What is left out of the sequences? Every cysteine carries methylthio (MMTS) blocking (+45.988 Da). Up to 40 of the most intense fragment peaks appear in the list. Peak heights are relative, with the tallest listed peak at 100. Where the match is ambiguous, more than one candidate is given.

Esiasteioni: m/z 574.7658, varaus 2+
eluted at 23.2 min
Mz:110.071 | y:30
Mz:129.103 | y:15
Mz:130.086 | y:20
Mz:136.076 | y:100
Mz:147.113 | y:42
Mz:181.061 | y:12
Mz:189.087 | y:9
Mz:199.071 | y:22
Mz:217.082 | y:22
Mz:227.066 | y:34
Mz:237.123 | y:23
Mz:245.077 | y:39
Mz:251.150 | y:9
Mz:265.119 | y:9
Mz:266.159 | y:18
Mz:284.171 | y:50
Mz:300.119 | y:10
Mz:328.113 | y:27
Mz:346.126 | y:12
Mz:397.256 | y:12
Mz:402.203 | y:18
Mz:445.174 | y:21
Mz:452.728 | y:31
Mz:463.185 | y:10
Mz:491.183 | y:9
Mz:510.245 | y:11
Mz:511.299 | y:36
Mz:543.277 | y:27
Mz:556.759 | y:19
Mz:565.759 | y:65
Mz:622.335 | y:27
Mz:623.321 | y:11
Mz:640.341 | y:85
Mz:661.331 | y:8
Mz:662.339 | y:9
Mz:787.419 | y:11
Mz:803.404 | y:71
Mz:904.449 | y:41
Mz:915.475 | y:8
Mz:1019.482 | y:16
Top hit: EDTYENLHK (0.99)
Modified residues: none
Monoisotopic mass: 1147.5146 Da
From protein: Transferrin receptor protein 2 (Tfr2, B2GUY2)
Location: 596-604
Organism: Rattus norvegicus
Neutral mass: 1147.517 Da
Assignments:
* 110.071 = imm. H
* 129.103 = y1-18
* 130.086 = y1-17
* 136.076 = imm. Y
* 147.113 = y1
* 217.082 = a2
* 227.066 = b2-18
* 237.123 = internal TY-28
* 245.077 = b2
* 251.150 = internal LH
* 265.119 = internal TY
* 266.159 = y2-18
* 284.171 = y2
* 328.113 = b3-18
* 346.126 = b3
* 397.256 = y3
* 402.203 = y6(2+)
* 452.728 = y7(2+)
* 510.245 = y8(2+)
* 511.299 = y4
* 565.759 = p-18(2+)
* 622.335 = y5-18
* 623.321 = y5-17
* 640.341 = y5
* 803.404 = y6
* 904.449 = y7
* 1019.482 = y8

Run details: Taxon: Rattus norvegicus. Conditions of this sample: strain: BXH6 recombinant inbred; material: liver; genotype: wild type. Proteolytic enzyme: trypsin. Fragmentation: HCD; instrument: Orbitrap Exploris 480.